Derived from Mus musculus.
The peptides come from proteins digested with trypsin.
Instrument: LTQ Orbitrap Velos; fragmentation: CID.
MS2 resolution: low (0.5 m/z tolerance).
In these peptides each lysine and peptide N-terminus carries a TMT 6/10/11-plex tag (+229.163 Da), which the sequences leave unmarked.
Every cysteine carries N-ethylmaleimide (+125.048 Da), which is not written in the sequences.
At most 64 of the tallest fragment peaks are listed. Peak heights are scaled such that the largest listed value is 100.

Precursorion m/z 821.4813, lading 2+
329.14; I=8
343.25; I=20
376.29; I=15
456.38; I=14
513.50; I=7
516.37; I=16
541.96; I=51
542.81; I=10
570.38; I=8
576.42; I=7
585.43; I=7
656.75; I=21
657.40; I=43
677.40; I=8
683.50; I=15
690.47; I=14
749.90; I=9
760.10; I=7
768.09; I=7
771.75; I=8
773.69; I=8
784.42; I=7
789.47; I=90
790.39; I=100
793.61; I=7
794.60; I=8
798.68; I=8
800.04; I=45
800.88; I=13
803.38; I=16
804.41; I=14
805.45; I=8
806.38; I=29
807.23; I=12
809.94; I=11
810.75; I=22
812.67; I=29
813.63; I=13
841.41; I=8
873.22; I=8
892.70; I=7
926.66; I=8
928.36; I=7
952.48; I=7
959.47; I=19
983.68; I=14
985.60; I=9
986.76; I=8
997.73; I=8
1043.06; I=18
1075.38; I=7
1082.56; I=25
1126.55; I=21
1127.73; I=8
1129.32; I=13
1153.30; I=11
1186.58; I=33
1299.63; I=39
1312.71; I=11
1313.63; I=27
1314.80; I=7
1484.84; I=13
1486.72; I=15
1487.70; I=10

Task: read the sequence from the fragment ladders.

The neutral mass is 1640.948 Da for the 2+ precursor at m/z 821.4813.

The y ions, taken from the C-terminus, build up from water plus a proton (19.018):
y(n) 516.37: +497.35 = an unread stretch
y(n) 959.47: +443.10 = an unread stretch
y(n) 1186.58: +227.11 = a gap, perhaps A + R, or L/I + N, or Q + V
y(n) 1299.63: +113.05 = L/I
Beyond the last y ion, up to the whole peptide (MH+): 342.33 = L/I with the terminal +229.16

b ladder, starting at 1.007 for a proton, read from the N-terminus:
b1 343.25: +342.24 = L/I with the terminal +229.16
b2 456.38: +113.13 = L/I
b3 513.50: +57.12 = G
b4 570.38: +56.88 = G
b5 683.50: +113.12 = L/I
b6 784.42: +100.92 = T
b8 926.66: +142.24 = a gap consistent with A + A
b9 997.73: +71.07 = A
b10 1126.55: +128.82 = E
From the final b ion to the full peptide (MH+, water subtracted): 497.39 = an unread stretch

Putting the steps together: LLGGLT[142.24 Da]AE[497.35 Da]. This is not a full sequence. L stands for leucine or isoleucine, which have the same mass.

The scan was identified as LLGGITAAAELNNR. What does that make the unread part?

- AA: calculated 142.074, observed 142.24
- LNNR: calculated 497.271, observed 497.35
Peptide mass: 1640.941 Da (calculated).

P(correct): 0.99
Annotation: y4+ 516.37, y9+ 959.47, y12+ 1186.58, y13+ 1299.63, b1+ 343.25, b2+ 456.38, b3+ 513.50, b4+ 570.38, b5+ 683.50, b6+ 784.42, b8+ 926.66, b9+ 997.73, b10+ 1126.55, y8-NH3+ 841.41, precursor-H2O++ 812.67, b10+ isotope 1127.73